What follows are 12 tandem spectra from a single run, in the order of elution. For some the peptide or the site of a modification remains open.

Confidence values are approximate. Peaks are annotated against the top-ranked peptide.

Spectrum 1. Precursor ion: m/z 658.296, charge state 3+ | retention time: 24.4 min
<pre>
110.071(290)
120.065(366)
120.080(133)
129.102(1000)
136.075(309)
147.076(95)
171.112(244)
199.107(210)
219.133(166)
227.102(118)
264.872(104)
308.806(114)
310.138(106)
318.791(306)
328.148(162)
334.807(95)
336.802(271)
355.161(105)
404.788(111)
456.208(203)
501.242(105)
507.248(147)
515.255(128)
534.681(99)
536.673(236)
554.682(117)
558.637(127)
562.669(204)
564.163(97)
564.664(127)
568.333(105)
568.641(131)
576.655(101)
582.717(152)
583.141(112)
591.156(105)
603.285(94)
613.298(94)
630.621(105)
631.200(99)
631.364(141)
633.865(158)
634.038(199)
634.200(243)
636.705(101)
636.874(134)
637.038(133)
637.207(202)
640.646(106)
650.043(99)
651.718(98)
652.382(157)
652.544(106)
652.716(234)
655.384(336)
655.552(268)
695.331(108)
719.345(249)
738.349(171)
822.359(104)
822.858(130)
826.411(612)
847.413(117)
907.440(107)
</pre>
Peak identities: -
Candidate: unidentified
Measured neutral mass: 1971.866 Da

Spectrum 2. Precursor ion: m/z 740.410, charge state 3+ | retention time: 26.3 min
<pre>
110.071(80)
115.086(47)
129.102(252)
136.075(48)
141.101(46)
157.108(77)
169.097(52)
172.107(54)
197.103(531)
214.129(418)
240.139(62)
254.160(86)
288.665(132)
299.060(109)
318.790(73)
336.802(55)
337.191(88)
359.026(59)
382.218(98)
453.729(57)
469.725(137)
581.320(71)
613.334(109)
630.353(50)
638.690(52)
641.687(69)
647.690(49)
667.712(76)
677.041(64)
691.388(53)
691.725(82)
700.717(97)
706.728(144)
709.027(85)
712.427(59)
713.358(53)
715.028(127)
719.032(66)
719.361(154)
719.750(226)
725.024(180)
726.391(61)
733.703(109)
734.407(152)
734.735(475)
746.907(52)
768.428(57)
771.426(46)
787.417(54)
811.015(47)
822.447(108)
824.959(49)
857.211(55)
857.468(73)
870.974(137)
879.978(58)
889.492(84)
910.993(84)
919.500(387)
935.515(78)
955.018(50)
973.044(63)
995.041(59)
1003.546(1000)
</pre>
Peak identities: -
Candidate: unidentified
Measured neutral mass: 2218.208 Da

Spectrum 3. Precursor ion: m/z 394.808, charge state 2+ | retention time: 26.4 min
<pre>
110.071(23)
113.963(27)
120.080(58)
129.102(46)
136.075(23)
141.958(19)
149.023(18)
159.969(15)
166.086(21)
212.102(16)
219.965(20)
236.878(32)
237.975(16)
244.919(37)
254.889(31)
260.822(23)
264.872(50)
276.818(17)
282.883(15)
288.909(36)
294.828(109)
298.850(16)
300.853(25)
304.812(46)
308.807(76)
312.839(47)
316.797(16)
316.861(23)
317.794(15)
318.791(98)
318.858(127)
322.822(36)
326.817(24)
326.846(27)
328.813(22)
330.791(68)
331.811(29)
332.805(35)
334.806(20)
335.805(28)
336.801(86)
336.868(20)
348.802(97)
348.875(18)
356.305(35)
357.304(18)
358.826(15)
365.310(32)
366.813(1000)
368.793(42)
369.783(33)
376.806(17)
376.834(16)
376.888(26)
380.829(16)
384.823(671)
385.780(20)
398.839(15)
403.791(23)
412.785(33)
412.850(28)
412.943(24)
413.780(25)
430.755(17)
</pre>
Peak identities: -
Candidate: no confident match
Measured neutral mass: 787.601 Da

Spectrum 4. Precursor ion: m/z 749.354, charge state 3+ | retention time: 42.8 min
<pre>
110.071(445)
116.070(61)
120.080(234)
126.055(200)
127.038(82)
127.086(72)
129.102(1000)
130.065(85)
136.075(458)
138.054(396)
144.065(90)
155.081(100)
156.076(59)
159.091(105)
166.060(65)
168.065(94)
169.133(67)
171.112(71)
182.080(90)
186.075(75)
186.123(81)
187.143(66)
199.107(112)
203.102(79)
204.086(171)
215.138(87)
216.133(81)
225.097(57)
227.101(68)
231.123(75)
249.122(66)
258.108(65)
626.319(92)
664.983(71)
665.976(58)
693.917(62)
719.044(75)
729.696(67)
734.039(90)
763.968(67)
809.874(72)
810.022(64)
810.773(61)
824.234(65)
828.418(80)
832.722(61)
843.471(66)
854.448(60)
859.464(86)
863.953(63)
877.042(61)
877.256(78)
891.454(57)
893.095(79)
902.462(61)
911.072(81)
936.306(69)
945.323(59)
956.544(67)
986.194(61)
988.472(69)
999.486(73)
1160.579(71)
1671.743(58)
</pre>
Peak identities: -
Candidate: no confident match
Measured neutral mass: 2245.040 Da

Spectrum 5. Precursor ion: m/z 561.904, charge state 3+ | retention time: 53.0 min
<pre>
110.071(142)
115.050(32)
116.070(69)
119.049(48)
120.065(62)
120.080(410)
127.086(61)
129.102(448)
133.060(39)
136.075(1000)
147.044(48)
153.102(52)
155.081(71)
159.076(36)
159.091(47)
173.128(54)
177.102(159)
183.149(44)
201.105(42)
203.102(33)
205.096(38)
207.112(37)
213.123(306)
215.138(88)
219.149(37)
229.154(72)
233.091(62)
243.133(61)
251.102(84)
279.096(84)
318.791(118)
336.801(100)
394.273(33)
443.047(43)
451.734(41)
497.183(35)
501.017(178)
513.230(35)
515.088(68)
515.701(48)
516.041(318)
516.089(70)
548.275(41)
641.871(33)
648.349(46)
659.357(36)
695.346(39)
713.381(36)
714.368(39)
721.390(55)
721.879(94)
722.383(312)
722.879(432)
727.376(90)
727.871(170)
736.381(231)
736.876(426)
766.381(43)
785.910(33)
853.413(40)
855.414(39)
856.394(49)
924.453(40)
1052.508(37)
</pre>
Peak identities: -
Candidate: unknown
Measured neutral mass: 1682.690 Da

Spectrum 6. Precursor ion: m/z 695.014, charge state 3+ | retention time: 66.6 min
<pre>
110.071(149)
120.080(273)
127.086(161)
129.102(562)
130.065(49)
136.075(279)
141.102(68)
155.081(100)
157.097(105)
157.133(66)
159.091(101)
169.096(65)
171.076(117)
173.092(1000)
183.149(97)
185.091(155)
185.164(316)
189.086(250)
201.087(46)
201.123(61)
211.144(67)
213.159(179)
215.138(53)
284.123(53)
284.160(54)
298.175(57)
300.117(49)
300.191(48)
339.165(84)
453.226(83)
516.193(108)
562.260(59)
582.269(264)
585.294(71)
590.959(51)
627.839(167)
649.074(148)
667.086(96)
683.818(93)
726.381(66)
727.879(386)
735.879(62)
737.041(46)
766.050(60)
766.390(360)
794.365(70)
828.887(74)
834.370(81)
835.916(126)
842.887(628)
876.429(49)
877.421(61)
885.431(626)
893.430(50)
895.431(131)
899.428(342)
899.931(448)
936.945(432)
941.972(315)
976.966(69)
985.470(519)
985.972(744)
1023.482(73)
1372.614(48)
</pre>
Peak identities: 173.092: y2 +PG, 727.879: y12²⁺, 835.916: y14²⁺ +TD, 893.430: y15²⁺ +D, 936.945: y16²⁺ +S, 985.470: y17²⁺ +P, 211.144: b2 +IP, 298.175: b3 +S, 899.428: b15²⁺, 155.081: y2-H2O, 976.966: y17-NH3²⁺, 183.149: a2, 300.117: int PSD, 516.193: int PSDTD, 582.269: int YRDF, 120.080: immonium F, 136.075: immonium Y, 899.931: b15²⁺ isotope, 985.972: y17²⁺ isotope
Candidate: IPSDTDFRIYRDFGNIPG - 90%
Share of listed intensity explained: 46%
Bonds covered: 7 of 17
Measured neutral mass: 2082.020 Da

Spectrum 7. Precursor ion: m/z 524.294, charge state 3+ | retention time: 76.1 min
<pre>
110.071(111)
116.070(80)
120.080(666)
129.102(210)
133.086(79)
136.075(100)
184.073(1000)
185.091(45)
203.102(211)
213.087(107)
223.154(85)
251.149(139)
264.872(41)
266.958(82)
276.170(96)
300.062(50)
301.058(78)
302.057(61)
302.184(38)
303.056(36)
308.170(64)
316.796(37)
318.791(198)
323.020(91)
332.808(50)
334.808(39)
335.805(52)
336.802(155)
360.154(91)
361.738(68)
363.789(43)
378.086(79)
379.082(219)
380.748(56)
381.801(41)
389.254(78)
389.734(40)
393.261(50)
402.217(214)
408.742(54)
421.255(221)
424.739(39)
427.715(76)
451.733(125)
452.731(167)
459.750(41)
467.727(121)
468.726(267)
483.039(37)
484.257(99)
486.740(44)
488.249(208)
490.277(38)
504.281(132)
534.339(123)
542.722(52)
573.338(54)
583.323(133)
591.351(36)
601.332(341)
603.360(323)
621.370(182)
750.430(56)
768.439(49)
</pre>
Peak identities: 203.102: y2 +PS, 591.351: y5 +FKI, 402.217: y7²⁺ +PD, 251.149: b2 +HI, 308.170: b3 +G, 421.255: b4 +I, 534.339: b5 +I, 621.370: b6 +S, 768.439: b7 +F, 185.091: y2-H2O, 573.338: y5-H2O, 603.360: b6-H2O, 302.184: b6-H2O²⁺, 750.430: b7-H2O, 223.154: a2, 393.261: a4, 360.154: int FPD, 389.254: int FKI, 488.249: int PDFK, 504.281: int DFKI, 601.332: int PDFKI, 110.071: immonium H, 120.080: immonium F
Candidate: HIGIISFPDFKIPS - 99%
Share of listed intensity explained: 44%
Bonds covered: 8 of 13
Measured neutral mass: 1569.860 Da

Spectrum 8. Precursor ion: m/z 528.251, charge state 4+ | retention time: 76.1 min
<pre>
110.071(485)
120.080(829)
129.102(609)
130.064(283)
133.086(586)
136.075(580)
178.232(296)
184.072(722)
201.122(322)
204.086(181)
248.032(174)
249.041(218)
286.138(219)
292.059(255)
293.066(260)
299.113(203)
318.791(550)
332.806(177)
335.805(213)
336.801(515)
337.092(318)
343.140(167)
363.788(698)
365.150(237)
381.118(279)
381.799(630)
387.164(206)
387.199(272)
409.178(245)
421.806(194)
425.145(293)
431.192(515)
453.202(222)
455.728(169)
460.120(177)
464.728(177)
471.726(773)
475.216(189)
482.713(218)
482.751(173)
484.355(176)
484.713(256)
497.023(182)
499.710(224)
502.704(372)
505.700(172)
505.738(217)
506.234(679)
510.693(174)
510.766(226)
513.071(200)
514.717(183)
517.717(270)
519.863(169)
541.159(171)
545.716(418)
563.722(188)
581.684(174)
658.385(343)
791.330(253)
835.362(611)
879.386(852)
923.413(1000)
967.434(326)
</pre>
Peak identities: -
Candidate: not identified
Measured neutral mass: 2108.975 Da

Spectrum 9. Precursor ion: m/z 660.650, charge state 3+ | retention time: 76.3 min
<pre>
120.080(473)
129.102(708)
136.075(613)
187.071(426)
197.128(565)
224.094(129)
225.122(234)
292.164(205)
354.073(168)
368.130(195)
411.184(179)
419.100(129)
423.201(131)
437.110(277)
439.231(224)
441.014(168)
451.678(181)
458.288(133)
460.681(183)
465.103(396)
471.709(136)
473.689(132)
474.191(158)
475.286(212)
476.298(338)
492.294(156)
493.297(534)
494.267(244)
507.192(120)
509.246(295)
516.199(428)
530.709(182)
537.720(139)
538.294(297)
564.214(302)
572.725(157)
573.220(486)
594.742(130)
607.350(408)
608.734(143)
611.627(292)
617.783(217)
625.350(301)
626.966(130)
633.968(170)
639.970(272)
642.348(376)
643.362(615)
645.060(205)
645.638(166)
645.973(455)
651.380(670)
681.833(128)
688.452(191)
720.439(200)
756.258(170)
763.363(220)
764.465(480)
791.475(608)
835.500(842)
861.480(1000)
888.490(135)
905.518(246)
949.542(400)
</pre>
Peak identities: -
Candidate: not identified
Measured neutral mass: 1978.928 Da

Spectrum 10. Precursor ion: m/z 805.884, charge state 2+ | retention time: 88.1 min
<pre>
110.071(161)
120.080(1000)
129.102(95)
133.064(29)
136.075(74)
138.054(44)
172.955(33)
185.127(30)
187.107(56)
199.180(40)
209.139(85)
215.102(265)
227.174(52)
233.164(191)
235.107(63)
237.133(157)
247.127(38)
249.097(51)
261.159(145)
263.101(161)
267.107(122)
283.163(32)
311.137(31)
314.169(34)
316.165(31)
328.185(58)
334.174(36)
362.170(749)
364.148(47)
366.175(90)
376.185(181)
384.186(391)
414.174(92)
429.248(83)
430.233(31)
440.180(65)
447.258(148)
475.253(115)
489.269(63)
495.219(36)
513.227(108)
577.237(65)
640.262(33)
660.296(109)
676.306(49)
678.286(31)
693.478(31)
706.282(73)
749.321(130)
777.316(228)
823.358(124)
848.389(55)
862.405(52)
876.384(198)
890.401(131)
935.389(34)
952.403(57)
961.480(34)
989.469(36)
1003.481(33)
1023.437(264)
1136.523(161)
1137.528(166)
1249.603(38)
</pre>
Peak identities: -
Candidate: no reliable match
Measured neutral mass: 1609.753 Da
Several fragments fit a peptide of similar m/z: VDFLIAEYFEHVE, 2+, precursor 805.89. Ions: 215.102: b2, 247.127: y2, 362.170: b3, 384.186: y3, 475.253: b4, 513.227: y4, 660.296: y5, 823.358: y6, 952.403: y7, 1023.437: y8, 1136.523: y9, 1249.603: y10

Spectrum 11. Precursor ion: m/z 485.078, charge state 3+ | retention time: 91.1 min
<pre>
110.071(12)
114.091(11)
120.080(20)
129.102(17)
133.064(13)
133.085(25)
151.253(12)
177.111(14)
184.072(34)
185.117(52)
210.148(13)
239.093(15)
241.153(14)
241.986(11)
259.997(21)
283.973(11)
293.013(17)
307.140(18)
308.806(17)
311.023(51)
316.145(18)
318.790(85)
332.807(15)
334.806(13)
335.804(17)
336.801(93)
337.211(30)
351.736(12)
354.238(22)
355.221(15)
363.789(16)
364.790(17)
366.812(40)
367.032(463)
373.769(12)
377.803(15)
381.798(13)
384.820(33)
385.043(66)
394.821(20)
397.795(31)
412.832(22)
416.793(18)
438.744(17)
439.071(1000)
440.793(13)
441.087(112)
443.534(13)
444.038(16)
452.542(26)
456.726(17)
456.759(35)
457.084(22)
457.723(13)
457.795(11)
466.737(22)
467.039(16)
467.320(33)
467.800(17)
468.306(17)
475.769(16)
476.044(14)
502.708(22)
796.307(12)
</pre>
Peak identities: -
Candidate: no confident match
Measured neutral mass: 1452.212 Da

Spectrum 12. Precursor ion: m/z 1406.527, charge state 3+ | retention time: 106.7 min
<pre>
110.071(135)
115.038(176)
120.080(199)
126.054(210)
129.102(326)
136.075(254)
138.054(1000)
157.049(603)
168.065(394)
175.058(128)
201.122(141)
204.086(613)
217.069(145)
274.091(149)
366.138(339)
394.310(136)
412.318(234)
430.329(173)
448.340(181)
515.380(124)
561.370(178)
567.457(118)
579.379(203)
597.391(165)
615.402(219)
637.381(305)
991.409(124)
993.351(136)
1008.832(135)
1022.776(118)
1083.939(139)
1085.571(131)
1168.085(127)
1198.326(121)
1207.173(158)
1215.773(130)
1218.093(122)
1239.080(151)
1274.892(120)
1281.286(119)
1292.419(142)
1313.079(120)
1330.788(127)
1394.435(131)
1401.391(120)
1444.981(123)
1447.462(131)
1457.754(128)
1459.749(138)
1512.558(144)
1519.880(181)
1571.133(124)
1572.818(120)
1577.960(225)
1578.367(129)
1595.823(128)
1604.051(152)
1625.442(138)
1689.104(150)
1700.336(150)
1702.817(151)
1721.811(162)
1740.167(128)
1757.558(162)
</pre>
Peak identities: -
Candidate: not identified
Measured neutral mass: 4216.559 Da

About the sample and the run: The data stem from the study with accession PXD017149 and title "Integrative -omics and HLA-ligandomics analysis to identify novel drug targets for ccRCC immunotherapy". The sample comes from Homo sapiens. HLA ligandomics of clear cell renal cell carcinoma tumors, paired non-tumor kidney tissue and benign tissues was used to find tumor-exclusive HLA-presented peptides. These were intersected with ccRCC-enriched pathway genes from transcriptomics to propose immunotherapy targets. Experimental condition: material: tumor tissue; clinical group: clear cell renal cell carcinoma; extract: HLA class II peptides (Tü39 and L243 immunoprecipitation). Measurement was carried out with no protease digestion. The spectra come from LTQ Orbitrap, and fragmentation was by HCD.